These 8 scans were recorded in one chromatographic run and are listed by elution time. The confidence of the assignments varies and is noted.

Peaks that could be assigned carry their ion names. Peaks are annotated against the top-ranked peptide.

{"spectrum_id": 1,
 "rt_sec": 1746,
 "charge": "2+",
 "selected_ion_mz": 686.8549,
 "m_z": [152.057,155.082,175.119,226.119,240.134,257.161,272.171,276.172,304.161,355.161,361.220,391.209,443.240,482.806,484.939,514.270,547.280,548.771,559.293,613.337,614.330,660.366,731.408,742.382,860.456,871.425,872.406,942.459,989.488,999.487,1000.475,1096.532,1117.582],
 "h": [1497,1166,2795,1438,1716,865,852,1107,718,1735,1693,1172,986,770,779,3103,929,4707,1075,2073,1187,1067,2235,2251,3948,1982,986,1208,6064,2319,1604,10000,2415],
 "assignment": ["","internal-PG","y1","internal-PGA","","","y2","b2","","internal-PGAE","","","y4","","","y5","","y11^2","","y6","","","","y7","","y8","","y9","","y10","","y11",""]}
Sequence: FKPGAEEVAGNPR with an M+1 precursor, probability 0.99
Modified residues: none; Share of listed intensity explained: 55%; Protein: Ribosomal RNA small subunit methyltransferase H (rsmH, Q1LIL8); Position in protein: 296-308

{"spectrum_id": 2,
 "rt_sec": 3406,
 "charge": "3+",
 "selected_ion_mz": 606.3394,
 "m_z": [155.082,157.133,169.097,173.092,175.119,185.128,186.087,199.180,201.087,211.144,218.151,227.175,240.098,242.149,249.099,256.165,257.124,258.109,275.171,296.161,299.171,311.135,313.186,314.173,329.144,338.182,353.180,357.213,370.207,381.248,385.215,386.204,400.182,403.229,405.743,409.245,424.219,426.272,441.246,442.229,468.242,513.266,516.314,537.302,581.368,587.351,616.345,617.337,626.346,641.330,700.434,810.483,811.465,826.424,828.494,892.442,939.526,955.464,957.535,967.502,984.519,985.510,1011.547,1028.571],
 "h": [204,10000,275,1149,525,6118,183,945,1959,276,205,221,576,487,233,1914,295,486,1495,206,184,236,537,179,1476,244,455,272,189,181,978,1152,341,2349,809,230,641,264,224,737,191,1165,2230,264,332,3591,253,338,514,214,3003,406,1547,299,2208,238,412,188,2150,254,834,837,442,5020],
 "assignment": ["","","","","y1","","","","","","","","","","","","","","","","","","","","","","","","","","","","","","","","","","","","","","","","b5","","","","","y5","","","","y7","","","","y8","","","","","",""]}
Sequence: RLPLTPLAEGQHETVR, probability 0.45

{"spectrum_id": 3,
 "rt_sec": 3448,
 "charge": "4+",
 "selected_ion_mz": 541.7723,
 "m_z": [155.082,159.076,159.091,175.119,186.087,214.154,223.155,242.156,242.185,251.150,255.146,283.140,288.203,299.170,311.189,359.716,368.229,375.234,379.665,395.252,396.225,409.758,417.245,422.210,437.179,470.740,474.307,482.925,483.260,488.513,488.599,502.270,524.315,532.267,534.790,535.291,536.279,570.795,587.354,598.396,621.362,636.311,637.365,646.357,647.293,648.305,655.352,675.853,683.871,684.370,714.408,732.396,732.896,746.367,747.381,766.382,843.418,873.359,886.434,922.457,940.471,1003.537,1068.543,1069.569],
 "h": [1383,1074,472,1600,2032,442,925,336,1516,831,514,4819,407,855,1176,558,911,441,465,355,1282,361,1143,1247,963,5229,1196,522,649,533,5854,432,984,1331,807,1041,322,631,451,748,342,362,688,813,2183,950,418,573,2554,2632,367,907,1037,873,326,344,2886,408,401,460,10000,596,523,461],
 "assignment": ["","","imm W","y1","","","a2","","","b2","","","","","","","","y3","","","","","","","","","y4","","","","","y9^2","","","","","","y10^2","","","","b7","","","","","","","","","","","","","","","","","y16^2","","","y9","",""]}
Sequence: HLAAGGETTWHGYATHVLSR, probability 0.80

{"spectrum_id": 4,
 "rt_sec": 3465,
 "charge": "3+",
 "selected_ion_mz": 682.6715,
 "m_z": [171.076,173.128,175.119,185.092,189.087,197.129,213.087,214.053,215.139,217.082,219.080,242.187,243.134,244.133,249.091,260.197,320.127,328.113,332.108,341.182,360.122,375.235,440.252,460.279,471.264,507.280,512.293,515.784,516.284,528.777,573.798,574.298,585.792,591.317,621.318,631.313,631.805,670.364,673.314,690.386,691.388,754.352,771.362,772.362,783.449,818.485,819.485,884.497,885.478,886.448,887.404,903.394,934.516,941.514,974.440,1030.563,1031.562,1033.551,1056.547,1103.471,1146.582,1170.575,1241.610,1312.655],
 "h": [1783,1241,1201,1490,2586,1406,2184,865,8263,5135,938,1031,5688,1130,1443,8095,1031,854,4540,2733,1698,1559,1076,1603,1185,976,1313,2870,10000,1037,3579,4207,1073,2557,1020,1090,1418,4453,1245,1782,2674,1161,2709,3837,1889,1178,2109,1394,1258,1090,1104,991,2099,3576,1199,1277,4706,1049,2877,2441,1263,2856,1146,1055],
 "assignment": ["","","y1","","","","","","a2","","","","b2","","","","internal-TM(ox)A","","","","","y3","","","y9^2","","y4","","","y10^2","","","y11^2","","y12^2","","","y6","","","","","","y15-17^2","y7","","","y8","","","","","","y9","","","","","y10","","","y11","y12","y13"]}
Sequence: EIIETM(ox)AANN(deam)GTLGTHSIR with an M+1 precursor, probability 0.90
Modified residues: oxidation on M6 and deamidation on N10; Share of listed intensity explained: 32%; Protein: CBS domain-containing protein (Rmet_1135, Q1LPA5); Position in protein: 54-72

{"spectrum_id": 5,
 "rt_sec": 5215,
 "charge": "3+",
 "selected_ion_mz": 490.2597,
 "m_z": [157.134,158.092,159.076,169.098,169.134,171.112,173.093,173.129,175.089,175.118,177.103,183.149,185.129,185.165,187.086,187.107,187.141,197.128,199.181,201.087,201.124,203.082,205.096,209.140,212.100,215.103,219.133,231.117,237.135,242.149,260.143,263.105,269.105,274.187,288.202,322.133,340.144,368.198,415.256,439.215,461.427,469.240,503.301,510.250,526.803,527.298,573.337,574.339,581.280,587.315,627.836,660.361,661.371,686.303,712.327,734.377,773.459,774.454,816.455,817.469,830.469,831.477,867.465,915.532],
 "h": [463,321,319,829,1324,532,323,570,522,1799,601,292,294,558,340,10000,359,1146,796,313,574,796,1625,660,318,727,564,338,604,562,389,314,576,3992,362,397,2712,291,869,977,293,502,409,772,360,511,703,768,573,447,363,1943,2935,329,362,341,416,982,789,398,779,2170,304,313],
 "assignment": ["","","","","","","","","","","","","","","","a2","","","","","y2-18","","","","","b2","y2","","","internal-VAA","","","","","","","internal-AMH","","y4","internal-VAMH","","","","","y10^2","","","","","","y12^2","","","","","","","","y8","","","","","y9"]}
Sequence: DVAMHVAAMKPVSL, probability 0.65

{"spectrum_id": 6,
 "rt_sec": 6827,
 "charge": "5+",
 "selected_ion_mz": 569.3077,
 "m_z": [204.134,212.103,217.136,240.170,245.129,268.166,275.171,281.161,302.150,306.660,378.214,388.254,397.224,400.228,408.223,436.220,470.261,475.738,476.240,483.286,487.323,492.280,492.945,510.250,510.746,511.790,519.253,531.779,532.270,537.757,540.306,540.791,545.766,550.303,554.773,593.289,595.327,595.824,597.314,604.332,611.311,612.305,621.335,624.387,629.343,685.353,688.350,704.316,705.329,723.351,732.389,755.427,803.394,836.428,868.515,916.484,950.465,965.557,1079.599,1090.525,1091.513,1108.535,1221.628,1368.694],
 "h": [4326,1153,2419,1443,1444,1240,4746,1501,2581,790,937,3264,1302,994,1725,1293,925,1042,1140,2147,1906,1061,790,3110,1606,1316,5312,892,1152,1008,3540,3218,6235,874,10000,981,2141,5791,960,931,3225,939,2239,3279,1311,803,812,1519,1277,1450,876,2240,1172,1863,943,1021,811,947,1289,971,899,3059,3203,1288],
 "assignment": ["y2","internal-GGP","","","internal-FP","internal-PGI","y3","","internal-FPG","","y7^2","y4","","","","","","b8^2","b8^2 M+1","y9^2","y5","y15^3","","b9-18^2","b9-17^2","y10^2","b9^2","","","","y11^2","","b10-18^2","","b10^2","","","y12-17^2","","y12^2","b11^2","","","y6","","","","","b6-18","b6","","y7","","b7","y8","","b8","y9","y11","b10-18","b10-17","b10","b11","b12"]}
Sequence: AEHEK(cam)AINSAIFPGIQGGPLMHVIAGK, probability 0.35; else (cam)-AEHEKAINSAIFPGIQGGPLMHVIAGK, probability 0.25; else AEH(cam)EKAINSAIFPGIQGGPLMHVIAGK, probability 0.10
The fragments leave the site open.

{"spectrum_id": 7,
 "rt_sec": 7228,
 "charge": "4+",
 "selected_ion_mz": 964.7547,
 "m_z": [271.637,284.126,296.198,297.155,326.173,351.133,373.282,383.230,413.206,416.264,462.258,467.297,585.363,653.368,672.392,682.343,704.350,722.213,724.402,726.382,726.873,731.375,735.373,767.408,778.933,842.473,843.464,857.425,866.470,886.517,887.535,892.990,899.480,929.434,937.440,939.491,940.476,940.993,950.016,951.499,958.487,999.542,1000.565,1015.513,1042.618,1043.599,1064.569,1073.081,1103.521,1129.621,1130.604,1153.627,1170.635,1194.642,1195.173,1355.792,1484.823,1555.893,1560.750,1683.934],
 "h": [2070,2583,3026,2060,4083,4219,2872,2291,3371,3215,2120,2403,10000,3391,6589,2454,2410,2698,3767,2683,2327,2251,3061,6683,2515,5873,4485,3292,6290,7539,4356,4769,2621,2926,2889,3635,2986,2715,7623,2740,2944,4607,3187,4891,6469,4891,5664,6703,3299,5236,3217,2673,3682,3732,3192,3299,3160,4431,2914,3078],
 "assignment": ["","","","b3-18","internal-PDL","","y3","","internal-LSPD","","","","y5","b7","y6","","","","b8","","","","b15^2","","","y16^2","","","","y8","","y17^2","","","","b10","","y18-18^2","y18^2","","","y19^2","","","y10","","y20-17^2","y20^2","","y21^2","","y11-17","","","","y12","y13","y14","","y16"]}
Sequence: GEKPGAIASQTSDNLELFVNTGAAEK(cam)QGVTLSPDLIK, probability 0.70

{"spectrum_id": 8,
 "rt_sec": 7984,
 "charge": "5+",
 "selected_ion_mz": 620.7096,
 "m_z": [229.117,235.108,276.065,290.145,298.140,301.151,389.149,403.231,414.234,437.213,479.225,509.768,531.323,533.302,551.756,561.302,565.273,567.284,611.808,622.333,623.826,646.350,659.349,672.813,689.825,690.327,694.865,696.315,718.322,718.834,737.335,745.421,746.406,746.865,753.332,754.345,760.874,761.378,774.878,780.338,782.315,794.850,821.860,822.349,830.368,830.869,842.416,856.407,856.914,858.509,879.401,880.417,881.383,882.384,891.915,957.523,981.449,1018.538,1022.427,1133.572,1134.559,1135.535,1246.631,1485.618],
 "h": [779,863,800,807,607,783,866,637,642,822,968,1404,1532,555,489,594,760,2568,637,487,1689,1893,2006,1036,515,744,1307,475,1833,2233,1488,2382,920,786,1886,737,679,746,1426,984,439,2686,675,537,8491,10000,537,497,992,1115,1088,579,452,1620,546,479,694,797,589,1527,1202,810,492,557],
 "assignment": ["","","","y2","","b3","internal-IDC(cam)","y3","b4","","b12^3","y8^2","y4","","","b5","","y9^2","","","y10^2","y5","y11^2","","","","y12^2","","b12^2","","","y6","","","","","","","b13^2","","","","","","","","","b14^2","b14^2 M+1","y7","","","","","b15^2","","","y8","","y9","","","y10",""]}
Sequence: GKDIFVEAH(cam)HEDLYAAIDC(cam)LVDKLDR, probability 0.30; else GKDIFVEAHH(cam)EDLYAAIDC(cam)LVDKLDR, probability 0.30
The fragments leave the site open.

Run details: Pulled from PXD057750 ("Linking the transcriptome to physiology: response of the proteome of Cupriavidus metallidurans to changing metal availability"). In terms of species, the sample is from Cupriavidus metallidurans CH34. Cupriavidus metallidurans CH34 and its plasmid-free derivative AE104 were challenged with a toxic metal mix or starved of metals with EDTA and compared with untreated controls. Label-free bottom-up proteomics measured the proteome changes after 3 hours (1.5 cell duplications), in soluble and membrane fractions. Sample details: medium: Tris-buffered mineral salt medium with sodium gluconate. Protein cleavage by trypsin. The fragmentation method was HCD, and the measurements were made on Orbitrap Exploris 480.